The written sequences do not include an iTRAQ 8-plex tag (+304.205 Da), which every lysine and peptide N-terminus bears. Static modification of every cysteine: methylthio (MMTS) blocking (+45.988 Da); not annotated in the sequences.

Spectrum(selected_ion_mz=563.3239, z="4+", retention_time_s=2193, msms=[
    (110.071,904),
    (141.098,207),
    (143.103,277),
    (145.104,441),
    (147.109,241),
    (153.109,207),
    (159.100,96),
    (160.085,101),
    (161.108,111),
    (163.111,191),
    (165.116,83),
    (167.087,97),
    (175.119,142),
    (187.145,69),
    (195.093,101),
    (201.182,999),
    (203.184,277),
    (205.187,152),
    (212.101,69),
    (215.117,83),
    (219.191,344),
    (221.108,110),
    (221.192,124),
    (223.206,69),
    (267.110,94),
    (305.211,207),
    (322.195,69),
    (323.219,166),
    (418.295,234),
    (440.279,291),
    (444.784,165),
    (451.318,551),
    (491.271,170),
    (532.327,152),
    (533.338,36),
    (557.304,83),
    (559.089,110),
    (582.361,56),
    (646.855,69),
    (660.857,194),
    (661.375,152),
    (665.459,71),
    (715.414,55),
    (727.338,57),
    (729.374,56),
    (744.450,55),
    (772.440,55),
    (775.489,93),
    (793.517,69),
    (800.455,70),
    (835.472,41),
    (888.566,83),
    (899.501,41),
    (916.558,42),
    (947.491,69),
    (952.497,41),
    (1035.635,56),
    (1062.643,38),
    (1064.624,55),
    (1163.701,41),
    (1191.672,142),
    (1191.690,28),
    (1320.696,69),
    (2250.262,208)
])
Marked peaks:
451.32: y1 +K
665.46: y3 +TL
793.52: y4 +Q
418.30: b1 +L
916.56: b5
1191.67: b7 +FQ
1320.70: b8 +E
660.86: b8^2
775.49: y4-H2O
800.46: b4-NH3
2250.26: parent
110.07: imm. H
305.21: intact tag
Candidate: LRENVFQEHQTLK, confident
Calculated monoisotopic mass: 2249.2742 Da | Explained intensity: 29% | Backbone bonds with an ion: 7 of 12 | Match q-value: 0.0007 | From protein: Src substrate cortactin (CTTN, Q14247) | Protein positions: 58-70 | Measured neutral mass: 2249.266 Da | Order not fixed by the main ion series: R2-V5, F6-Q7, T11-L12

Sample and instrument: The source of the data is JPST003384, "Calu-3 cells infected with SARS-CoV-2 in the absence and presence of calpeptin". Sampled organism(s): Homo sapiens. Cell lysate proteins digested and fractionated (apparently cation exchange, CEX fractions); 85 min LC gradient on a TripleTOF 5600. The proteins were cleaved with trypsin. The instrument in this experiment was TripleTOF 5600.